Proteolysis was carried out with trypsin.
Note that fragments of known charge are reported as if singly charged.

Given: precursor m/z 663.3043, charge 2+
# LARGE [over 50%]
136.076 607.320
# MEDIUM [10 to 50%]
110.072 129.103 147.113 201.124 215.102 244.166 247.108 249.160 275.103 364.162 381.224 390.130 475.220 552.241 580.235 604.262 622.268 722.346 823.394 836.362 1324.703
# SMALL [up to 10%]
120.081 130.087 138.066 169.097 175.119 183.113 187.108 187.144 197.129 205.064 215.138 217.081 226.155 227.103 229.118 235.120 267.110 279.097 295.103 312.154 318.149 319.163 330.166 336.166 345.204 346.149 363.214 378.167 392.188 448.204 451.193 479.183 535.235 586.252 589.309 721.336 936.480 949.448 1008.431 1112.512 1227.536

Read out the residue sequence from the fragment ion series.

The precursor's neutral mass is 1324.594 Da, given m/z 663.3043 and charge 2+.

y fragments, read from the C-terminus, starting with one water and one proton (19.018):
y1 147.113: +128.095 = K
y2 244.166: +97.053 = P
y3 381.224: +137.058 = H
y5 607.320: +226.096 = maybe E + P; order not shown
y6 722.346: +115.026 = D
y7 823.394: +101.048 = T
y8 936.480: +113.086 = L/I
Subtracting the last y ion from MH+: 389.12 = a gap, left open

b series, N-terminal end first, starting from the mass of a proton (1.007):
b 275.103: +274.096 = a gap, left open
b 390.130: +115.027 = D
b 604.262: +214.132 = maybe L/I + T; order not shown

That gives [274.096 Da]DLTD[226.096 Da]HPK; these steps do not settle the rest. L stands for leucine or isoleucine, which have the same mass.

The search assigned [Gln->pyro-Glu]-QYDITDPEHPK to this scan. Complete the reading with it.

The gap of 274.096 is [Gln->pyro-Glu]-QY, calculated 274.095.
The gap of 226.096 is PE, calculated 226.095.
Whole peptide: calculated 1324.594 Da, measured 1324.594.

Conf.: near certain, 99%
Identified fragments: 110.07 immonium H; 129.10 y1-H2O; 130.09 y1-NH3; 136.08 immonium Y; 147.11 y1; 187.14 int IT-CO; 197.13 int IT-H2O; 201.12 int DI-CO; 215.14 int IT; 217.08 int TD; 226.16 y2-H2O; 227.10 int PE; 229.12 int DI; 235.12 int HP; 244.17 y2; 247.11 a2; 267.11 int EH; 275.10 b2; 279.10 int YD; 312.15 int DIT-H2O; 330.17 int DIT; 346.15 int PEH-H2O; 363.21 y3-H2O; 364.16 int PEH; 381.22 y3; 390.13 b3; 586.25 b5-H2O; 589.31 y5-H2O; 604.26 b5; 607.32 y5; 722.35 y6; 823.39 y7; 936.48 y8